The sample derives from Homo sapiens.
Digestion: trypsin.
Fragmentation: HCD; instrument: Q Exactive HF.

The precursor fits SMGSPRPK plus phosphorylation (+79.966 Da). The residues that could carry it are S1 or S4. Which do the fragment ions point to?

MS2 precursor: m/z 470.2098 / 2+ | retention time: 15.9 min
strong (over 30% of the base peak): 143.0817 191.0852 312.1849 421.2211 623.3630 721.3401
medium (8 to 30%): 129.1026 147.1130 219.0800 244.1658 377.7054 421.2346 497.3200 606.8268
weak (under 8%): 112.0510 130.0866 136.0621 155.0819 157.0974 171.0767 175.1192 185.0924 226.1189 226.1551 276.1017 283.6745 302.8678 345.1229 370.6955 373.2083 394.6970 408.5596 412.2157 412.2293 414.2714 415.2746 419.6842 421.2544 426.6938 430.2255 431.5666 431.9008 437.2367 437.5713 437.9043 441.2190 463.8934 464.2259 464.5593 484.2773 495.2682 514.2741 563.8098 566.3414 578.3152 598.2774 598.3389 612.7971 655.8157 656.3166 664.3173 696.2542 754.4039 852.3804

Site assignment: S4 (SMGS[+79.9663]PRPK). A fit to b2+ at 219.0800, y7++ at 426.6938 and y6+ at 721.3401 is obtained with S4 and not with S1.

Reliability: firm
Fragment annotation:
129.1026,y1-H2O+
130.0866,y1-NH3+
147.1130,y1+
191.0852,a2+
219.0800,b2+
226.1551,y2-H2O+
244.1658,y2+
276.1017,b3+
283.6745,y5-H3PO4++
312.1849,y6-H3PO4++
345.1229,b4-H3PO4+
377.7054,y7-H3PO4++
421.2211,precursor-H3PO4++
426.6938,y7++
497.3200,y4+
566.3414,y5-H3PO4+
598.2774,b6-H3PO4+
623.3630,y6-H3PO4+
664.3173,y5+
696.2542,b6+
721.3401,y6+
754.4039,y7-H3PO4+
852.3804,y7+